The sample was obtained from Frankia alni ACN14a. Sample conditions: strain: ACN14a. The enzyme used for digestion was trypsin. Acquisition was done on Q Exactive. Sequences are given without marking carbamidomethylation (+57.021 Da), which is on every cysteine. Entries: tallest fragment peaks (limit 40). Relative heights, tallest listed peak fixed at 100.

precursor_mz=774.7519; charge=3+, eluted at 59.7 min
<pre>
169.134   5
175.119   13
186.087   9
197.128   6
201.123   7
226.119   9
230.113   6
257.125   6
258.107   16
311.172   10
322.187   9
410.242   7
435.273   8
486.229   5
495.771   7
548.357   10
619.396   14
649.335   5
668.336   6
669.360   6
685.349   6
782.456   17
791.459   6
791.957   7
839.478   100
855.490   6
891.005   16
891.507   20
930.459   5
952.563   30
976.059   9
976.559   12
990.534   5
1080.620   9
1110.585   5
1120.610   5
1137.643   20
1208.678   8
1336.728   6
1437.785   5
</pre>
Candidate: SSTPVNVTVTGAAGQIGYALLFR
ID confidence: 99%
PTMs: none | Elemental formula: C104H168N28O32 | Precursor mass error: -1.8 ppm | Cleavages seen: 14 of 22 | Source protein: Malate dehydrogenase (mdh, Q0RE66) | Measured neutral mass: 2321.234 Da
Identified fragments:
175.119	y1
322.187	y2
435.273	y3
548.357	y4
619.396	y5
782.456	y6
839.478	y7
952.563	y8
1080.620	y9
1137.643	y10
1208.678	y11
1336.728	y13
1437.785	y14
685.349	b7
1120.610	y10-NH3
258.107	b3-H2O
169.134	internal-PV-CO
186.087	internal-GQ
197.128	internal-PV
201.123	internal-VT
230.113	internal-TGA
257.125	internal-AGQ
311.172	internal-PVN
410.242	internal-PVNV